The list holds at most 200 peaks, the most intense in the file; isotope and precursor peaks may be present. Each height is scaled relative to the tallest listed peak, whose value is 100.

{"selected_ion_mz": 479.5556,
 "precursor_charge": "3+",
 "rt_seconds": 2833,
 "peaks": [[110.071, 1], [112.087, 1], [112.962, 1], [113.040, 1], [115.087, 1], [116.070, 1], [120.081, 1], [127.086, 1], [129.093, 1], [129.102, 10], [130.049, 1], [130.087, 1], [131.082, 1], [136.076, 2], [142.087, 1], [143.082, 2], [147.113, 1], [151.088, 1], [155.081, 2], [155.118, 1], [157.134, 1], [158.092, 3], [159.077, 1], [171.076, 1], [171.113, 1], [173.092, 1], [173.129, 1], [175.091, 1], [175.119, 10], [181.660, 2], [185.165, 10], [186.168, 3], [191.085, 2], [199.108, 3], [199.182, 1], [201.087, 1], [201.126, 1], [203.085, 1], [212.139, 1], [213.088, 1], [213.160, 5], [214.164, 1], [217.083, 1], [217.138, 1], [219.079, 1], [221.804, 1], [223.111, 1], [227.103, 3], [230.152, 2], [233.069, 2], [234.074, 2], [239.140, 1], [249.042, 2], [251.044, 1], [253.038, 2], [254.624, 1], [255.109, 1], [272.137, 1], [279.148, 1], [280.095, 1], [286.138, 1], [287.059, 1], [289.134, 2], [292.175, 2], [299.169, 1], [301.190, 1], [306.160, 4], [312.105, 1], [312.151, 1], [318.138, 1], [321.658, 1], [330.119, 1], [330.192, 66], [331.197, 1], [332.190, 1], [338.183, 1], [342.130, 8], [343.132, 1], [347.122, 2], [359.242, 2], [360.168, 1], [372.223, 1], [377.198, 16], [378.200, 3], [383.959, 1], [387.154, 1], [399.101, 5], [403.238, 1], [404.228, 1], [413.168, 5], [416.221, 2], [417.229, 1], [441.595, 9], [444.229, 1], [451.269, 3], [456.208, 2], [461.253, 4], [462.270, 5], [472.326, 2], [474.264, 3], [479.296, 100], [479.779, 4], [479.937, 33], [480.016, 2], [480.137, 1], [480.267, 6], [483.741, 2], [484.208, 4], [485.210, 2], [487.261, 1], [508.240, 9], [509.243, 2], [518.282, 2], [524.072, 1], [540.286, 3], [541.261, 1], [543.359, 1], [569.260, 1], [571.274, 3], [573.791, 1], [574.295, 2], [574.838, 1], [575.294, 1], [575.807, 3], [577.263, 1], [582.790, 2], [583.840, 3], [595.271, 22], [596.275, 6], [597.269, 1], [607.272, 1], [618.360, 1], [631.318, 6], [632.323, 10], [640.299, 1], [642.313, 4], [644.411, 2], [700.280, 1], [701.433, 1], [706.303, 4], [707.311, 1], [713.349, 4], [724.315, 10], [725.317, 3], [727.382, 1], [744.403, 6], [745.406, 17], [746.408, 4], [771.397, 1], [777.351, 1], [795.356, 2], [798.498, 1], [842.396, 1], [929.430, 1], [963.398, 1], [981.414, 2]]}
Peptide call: TKPEDAAESMAMR
Conf.: firm, 98%
Alternative assignments: none close
Chemical formula: C57H97N17O22S2 | Calculated monoisotopic mass: 1435.6435 Da | Backbone bonds with an ion: 10 of 12 | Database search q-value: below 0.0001 | Neutral mass: 1435.645 Da | Stretches of unproven order: T1-K2, P3-E4
Peak labels: 595.271 is y5 | 377.198 is y3 | 175.119 is y1 | 724.315 is y6 | 508.240 is y4 | 342.130 is int. PED | 596.275 is y5 M+1 | 413.168 is int. PEDA | 642.313 is b6 | 484.208 is int. PEDAA | 706.303 is y6-18 | 306.160 is y2 | 713.349 is b7 | 725.317 is y6 M+1 | 158.092 is y1-17 | 571.274 is b5 | 378.200 is y3 M+1 | 289.134 is y2-17 | 456.208 is b9-18^2 | 509.243 is y4 M+1 | 230.152 is b2 | 485.210 is int. PEDAA M+1 | 795.356 is y7 | 981.414 is y9 | 707.311 is y6-18 M+1 | 777.351 is y7-18 | 842.396 is b8 | 343.132 is int. PED M+1 | 963.398 is y9-18 | 387.154 is int. EDAA | 929.430 is b9 | 360.168 is y3-17 | 577.263 is y5-18 | 212.139 is b2-18 | 254.624 is y4^2 | 286.138 is b5^2 | 321.658 is b6^2 | 112.087 is imm. R-17
Probably mixed in: DRDRPPGTAIALR, charge 3, m/z 479.94; its peaks: 272.137 is b2 | 359.242 is y3 | 472.326 is y4 | 644.411 is y6 | 701.433 is y7

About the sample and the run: The analysed material came from Mycobacterium tuberculosis H37Rv. Digest: trypsin. Note that the instrument was Orbitrap Eclipse.